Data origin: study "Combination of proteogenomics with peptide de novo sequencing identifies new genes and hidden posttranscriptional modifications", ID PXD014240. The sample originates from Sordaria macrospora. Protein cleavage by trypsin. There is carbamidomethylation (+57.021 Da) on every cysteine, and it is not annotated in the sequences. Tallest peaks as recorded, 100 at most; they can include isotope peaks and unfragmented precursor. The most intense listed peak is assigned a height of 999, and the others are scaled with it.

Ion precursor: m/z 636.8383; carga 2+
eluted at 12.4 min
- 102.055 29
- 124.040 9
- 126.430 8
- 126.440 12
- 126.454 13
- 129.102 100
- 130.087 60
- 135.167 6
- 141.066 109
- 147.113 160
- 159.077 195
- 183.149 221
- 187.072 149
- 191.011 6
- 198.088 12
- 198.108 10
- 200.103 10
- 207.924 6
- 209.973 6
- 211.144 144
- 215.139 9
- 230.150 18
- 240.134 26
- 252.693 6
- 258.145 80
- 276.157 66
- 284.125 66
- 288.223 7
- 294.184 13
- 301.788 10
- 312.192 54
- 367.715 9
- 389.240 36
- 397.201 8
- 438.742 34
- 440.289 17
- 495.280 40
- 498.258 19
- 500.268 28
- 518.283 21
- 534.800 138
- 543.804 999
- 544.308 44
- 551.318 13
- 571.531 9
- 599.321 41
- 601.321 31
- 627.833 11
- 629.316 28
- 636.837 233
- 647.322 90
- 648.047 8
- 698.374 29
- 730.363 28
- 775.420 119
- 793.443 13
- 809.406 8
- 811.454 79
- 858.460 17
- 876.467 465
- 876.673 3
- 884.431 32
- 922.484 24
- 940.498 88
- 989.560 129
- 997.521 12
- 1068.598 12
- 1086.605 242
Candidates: {"GEPLTKEEIEK": "firm, 99%"}
PTMs: none; Formula: C55H93N13O21; Calculated monoisotopic mass: 1271.6609 Da; Precursor mass error: +0.9 ppm; Backbone bonds with an ion: 9 of 10; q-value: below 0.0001; Organism: Sordaria macrospora; Order not shown by the fragments: G1-E2
Fragment matches: 102.06 = imm E, 129.10 = y1-H2O, 130.09 = y1-NH3, 147.11 = y1, 159.08 = a2, 183.15 = internal-PL-CO, 187.07 = b2, 211.14 = internal-PL, 215.14 = internal-LT, 230.15 = internal-TK, 258.15 = y2-H2O, 276.16 = y2, 284.13 = b3, 294.18 = internal-PLT-H2O, 312.19 = internal-PLT, 389.24 = y3, 438.74 = y7++, 440.29 = internal-PLTK, 495.28 = y8++, 498.26 = b5, 500.27 = y4-H2O, 518.28 = y4, 534.80 = y9-H2O++, 543.80 = y9++, 544.31 = y9++ iso1, 599.32 = y10-H2O++, 627.83 = precursor-H2O++, 629.32 = y5-H2O, 636.84 = precursor++, 647.32 = y5, 698.37 = internal-PLTKEE, 775.42 = y6, 858.46 = y7-H2O, 876.47 = y7, 884.43 = b8, 989.56 = y8, 997.52 = b9, 1068.60 = y9-H2O, 1086.61 = y9